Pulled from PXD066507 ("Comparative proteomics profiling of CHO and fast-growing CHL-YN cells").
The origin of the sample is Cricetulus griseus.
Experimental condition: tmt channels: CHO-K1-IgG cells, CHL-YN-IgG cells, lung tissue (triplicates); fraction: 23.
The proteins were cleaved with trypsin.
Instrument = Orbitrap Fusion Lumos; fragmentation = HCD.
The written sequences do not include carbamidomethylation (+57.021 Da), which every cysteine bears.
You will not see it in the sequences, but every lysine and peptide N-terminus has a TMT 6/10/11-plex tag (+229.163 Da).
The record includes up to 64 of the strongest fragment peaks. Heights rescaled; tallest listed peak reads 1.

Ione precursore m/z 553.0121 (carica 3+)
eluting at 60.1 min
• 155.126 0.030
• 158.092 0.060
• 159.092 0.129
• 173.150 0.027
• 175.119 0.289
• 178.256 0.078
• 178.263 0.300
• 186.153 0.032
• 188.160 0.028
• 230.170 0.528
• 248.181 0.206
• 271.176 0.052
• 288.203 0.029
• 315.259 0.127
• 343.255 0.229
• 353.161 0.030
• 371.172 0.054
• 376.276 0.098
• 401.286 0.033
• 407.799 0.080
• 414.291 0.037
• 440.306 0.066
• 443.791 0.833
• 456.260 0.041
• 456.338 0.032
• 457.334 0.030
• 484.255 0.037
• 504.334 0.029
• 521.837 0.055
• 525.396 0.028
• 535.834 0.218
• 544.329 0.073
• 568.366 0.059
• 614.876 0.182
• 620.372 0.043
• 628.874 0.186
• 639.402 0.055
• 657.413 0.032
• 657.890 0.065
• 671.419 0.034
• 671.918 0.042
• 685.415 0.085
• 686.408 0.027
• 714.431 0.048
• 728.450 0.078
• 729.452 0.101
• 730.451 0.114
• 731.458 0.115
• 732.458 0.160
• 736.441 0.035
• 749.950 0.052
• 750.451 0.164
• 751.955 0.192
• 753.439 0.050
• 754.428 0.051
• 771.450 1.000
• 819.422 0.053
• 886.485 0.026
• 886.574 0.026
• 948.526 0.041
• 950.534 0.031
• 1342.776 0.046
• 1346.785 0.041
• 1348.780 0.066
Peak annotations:
175.119,y1 +R
288.203,y2 +I
401.286,y3 +L
771.450,y6 +PSW
886.485,y7 +D
657.890,y9²⁺ +AK
343.255,b1 +I
414.291,b2 +A
886.574,b4 +KD
443.791,b4²⁺
535.834,b6²⁺ +PS
628.874,b7²⁺ +W
685.415,b8²⁺ +L
158.092,y1-NH3
271.176,y2-NH3
753.439,y6-H2O
754.428,y6-NH3
315.259,a1
353.161,int(PSW-H2O)
371.172,int(PSW)
484.255,int(PSWL)
544.329,int(AKD)
159.092,imm(W)
230.170,tag ion
Peptide: IAKDPSWLIR (0.99)
Modifications: only the fixed ones | Molecular formula: C72[13C]8H131N17[15N]2O18 | Calculated mass: 1656.0129 Da | Error: +1.0 ppm | Bonds covered: 8 of 9 | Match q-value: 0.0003